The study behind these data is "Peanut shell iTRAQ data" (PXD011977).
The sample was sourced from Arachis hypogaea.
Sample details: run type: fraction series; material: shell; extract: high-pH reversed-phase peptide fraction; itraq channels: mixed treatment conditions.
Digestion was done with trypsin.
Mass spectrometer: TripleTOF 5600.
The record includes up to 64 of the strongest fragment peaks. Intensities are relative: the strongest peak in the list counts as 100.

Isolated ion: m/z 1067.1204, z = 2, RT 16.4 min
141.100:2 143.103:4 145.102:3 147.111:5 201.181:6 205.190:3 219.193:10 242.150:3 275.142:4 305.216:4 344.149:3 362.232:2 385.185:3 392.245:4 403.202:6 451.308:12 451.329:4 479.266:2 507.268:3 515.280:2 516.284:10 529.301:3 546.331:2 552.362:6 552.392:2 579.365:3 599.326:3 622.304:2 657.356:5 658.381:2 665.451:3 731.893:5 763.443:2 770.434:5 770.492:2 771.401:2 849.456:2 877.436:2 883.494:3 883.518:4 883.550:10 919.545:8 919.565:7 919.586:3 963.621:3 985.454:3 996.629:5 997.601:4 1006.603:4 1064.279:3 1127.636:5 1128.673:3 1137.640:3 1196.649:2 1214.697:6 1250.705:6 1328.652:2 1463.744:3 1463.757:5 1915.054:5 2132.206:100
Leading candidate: [iTRAQ8plex]-SHQLILMSPSGVQK[iTRAQ8plex], probability 0.99
Mods: an iTRAQ 8-plex tag on the N-terminus and an iTRAQ 8-plex tag on K14
Calculated monoisotopic mass: 2132.2237 Da
Mass error: +1.2 ppm
Bonds covered: 8 of 13
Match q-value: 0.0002
Source protein: Probable bifunctional methylthioribulose-1-phosphate dehydratase/enolase-phosphatase E1 (Ahy_B08g092587, A0A444Y4A9)
Position in protein: 64-77
Taxon: Arachis hypogaea
Measured neutral mass: 2132.226 Da
Stretches of unproven order: P9-K14
Identified fragments: 392.245 (b1), 529.301 (b2), 599.326 (b8-NH3^2), 657.356 (b3), 770.434 (b4), 883.518 (b5), 919.545 (y6), 996.629 (b6), 1006.603 (y7), 1127.636 (b7), 1137.640 (y8), 1214.697 (b8), 1250.705 (y9)